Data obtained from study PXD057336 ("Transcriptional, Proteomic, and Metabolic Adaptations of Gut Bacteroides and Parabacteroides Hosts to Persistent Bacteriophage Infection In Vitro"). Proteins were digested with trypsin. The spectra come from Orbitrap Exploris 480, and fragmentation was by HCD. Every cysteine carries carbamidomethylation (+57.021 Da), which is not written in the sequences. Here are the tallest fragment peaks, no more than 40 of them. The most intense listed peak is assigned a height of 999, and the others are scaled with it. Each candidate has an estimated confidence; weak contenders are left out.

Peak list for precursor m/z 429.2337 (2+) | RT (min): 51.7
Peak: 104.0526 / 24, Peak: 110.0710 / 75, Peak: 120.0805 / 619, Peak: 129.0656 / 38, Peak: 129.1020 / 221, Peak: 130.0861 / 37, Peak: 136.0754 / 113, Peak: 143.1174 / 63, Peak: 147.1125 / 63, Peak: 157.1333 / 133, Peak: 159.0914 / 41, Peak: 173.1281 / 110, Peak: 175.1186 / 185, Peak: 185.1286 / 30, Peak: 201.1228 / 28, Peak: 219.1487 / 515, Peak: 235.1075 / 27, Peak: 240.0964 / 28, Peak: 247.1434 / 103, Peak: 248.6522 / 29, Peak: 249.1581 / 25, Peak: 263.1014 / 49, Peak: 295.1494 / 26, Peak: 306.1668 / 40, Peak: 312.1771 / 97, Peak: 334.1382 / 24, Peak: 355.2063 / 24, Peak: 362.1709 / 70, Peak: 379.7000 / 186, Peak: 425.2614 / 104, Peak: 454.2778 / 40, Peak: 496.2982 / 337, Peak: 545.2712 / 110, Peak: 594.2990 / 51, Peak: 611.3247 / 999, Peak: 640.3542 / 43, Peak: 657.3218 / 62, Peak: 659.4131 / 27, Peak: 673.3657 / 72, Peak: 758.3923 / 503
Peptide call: VFDALHR
Match confidence: 0.99
Mods: none
Theoretical neutral mass: 856.4555 Da
Explained intensity: 78%
Bonds covered: 6 of 6
Protein: YtxH domain-containing protein (DW712_04500, A0A139KM07)
Position in protein: 38-44
Taxon: Bacteroides intestinalis
Ion assignments: {"110.07": "immonium H", "120.08": "immonium F", "157.13": "internal-AL-CO", "175.12": "y1", "185.13": "internal-AL", "219.15": "a2", "235.11": "internal-FD-CO", "247.14": "b2", "248.65": "y4^2+", "263.10": "internal-FD", "295.15": "y2-NH3", "306.17": "y5^2+", "312.18": "y2", "334.14": "internal-FDA", "362.17": "b3", "379.70": "y6^2+", "425.26": "y3", "496.30": "y4", "594.30": "y5-NH3", "611.32": "y5", "758.39": "y6"}